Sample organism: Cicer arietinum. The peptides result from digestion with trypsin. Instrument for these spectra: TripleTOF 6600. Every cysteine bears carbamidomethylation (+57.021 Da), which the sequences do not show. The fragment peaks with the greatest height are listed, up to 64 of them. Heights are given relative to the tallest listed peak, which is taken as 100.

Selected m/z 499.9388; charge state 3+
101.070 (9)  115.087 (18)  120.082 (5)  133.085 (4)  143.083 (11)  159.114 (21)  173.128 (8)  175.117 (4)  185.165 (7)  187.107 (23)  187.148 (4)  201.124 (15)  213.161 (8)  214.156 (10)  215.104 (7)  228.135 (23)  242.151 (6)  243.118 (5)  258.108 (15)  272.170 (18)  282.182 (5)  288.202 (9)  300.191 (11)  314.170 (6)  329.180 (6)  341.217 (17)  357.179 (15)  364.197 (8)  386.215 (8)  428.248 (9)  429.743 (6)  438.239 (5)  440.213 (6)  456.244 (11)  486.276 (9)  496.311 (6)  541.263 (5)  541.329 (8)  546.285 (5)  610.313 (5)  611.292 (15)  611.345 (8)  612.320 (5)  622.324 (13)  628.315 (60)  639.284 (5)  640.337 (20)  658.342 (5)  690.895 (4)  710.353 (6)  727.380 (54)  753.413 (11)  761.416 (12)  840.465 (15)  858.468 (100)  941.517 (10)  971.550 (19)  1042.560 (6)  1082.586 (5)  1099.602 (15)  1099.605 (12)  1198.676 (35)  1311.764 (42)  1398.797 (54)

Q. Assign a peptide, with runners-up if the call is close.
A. AADVVTTIVQNNPR
Confidence: 99%

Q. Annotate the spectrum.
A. 101.070 is imm Q, 115.087 is a2, 143.083 is b2, 175.117 is y1, 258.108 is b3, 272.170 is y2, 282.182 is internal-VVT-18, 300.191 is internal-VVT, 314.170 is internal-DVV, 329.180 is a4, 341.217 is internal-IVQ, 357.179 is b4, 364.197 is y6(2+), 386.215 is y3, 428.248 is a5, 438.239 is b5-18, 456.244 is b5, 611.292 is y5-17, 628.315 is y5, 640.337 is b7-18, 658.342 is b7, 710.353 is y6-17, 727.380 is y6, 753.413 is b8-18, 840.465 is y7, 941.517 is y8, 1042.560 is y9